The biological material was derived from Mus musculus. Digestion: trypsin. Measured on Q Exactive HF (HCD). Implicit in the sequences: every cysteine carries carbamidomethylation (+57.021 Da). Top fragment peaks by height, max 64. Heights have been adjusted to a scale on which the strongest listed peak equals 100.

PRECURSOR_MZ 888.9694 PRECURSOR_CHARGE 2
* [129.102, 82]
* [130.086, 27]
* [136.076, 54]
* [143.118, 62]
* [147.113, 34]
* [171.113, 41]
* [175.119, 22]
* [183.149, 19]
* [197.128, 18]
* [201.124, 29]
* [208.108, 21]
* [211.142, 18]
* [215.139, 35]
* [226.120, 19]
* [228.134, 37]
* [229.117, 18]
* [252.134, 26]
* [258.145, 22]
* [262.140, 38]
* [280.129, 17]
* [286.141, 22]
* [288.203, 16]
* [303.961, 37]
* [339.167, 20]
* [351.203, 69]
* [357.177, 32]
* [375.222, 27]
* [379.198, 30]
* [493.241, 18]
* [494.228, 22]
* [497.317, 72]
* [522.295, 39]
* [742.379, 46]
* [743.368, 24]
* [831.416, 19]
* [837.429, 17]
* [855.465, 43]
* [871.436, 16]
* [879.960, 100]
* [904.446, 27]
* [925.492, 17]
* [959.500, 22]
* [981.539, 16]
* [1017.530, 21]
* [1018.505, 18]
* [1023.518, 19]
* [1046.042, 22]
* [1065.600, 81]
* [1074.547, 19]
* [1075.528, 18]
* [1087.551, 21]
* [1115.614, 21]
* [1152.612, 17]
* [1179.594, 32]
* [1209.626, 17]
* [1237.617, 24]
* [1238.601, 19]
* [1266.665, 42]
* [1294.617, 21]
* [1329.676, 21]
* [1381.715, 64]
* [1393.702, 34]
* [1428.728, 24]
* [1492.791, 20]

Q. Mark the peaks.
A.
879.960,precursor-18^2
129.102,y1-18
1065.600,y9
1381.715,y13
143.118,AV-28 internal
136.076,imm(Y)
742.379,y6
855.465,y7
1266.665,y12
171.113,AV internal
522.295,y4
262.140,y2
147.113,y1
379.198,b4-17
201.124,ID-28 internal
904.446,b10-18
130.086,y1-17
375.222,y3
1237.617,b13-18
494.228,b5-17
286.141,AVD internal
1017.530,b11-18
208.108,b2-18
1238.601,b13-17
1074.547,b12-18
226.120,b2
183.149,PI-28 internal
229.117,ID internal
211.142,PI internal
493.241,b5-18
1075.528,b12-17
1018.505,b11-17
280.129,b3-17
1152.612,y10

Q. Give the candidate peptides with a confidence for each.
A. QPAVDGGSPILGYFIDK (0.90)